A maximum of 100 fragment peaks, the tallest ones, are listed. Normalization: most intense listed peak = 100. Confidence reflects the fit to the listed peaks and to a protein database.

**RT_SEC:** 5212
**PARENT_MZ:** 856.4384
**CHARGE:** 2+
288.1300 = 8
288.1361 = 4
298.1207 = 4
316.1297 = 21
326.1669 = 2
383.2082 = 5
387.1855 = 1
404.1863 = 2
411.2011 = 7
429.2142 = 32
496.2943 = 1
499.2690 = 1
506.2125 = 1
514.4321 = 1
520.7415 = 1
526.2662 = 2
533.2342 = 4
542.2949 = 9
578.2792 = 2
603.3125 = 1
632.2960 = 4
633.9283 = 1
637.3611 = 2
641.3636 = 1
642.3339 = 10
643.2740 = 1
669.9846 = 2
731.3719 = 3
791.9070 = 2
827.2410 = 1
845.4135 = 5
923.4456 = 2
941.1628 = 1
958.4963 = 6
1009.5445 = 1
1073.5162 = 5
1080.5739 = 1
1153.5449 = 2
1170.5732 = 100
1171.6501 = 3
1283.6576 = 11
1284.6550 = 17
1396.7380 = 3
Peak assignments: [(288.1361, "a2"), (298.1207, "b2-H2O"), (316.1297, "b2"), (404.1863, "y3"), (411.2011, "b3-H2O"), (429.2142, "b3"), (533.2342, "y4"), (542.2949, "b4"), (632.2960, "y5"), (642.3339, "y11(2+)"), (731.3719, "y6"), (791.9070, "y13(2+)"), (845.4135, "y7"), (958.4963, "y8"), (1073.5162, "y9"), (1080.5739, "b9"), (1153.5449, "y10-NH3"), (1170.5732, "y10"), (1283.6576, "y11"), (1284.6550, "y11 isotope"), (1396.7380, "y12")]
First choice: EWIIPDLNVVENDR, 99%
Modifications: none
Elemental formula: C76H118N20O25
Theoretical neutral mass: 1710.8577 Da
Cleavages seen: 11 of 13
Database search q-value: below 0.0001

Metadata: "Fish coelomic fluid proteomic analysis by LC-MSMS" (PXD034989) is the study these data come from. The protease used was trypsin. The experiment used timsTOF Pro as its mass spectrometer.